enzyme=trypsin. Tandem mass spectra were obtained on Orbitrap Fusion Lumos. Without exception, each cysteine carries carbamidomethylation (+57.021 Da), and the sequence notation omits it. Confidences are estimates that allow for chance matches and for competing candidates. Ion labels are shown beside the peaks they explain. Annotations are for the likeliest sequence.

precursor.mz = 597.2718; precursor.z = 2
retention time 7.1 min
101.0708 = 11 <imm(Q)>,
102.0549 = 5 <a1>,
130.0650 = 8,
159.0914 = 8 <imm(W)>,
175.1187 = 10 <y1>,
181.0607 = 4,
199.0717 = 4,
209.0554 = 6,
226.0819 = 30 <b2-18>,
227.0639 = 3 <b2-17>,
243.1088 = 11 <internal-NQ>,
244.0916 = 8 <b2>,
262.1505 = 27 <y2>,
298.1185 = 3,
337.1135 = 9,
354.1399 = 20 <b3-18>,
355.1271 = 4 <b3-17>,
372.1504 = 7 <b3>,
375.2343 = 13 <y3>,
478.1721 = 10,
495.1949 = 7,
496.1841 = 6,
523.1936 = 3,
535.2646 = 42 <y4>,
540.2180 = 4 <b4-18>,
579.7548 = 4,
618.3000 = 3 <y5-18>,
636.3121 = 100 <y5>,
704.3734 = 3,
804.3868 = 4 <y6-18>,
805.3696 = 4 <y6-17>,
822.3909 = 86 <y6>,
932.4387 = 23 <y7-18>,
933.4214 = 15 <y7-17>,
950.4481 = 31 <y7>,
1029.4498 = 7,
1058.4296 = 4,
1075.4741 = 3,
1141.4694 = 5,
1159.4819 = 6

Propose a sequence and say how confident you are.
ENQWTCISR, 99%